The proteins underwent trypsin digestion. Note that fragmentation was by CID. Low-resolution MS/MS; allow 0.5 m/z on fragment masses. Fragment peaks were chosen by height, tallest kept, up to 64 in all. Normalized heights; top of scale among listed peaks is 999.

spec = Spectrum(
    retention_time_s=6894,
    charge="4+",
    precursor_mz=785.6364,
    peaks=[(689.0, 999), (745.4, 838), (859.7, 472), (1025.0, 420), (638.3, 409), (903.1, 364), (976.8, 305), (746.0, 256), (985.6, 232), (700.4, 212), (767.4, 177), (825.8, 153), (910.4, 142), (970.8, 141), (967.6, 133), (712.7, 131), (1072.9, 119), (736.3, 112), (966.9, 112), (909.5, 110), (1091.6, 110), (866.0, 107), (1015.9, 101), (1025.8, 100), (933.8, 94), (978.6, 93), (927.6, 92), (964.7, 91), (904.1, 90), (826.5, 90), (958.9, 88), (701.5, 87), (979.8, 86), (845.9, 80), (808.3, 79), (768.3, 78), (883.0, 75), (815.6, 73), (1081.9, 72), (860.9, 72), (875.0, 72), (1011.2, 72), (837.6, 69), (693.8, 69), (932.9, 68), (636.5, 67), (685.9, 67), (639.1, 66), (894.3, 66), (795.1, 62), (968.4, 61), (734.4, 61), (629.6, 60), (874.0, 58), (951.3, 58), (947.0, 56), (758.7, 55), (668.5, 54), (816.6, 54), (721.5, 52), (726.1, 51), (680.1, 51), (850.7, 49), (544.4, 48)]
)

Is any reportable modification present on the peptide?
Yes: a heavy SILAC label on R26 and a heavy SILAC label on K27.

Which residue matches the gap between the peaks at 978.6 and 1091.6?
Gap 113.0: leucine or isoleucine (L/I), residue mass 113.1.

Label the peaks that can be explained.
544.4 b5 | 638.3 y10++ | 689.0 y11++ | 700.4 b7 | 701.5 b7 iso1 | 734.4 y5 | 745.4 y12++ | 767.4 b14-H2O++ | 795.1 y13++ | 825.8 b15++ | 859.7 y14++ | 903.1 y15++ | 967.6 y16++ | 976.8 y25+++ | 978.6 b9 | 1025.0 y17++ | 1091.6 b10

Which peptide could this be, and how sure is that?
VLEAMGVDYIDESEVLTPADEEYHLR[+10.0083]K[+8.0142] (0.99)

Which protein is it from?
Pyridoxal 5'-phosphate synthase subunit PdxS (pdxS, A6QEH1), residues 93 to 119.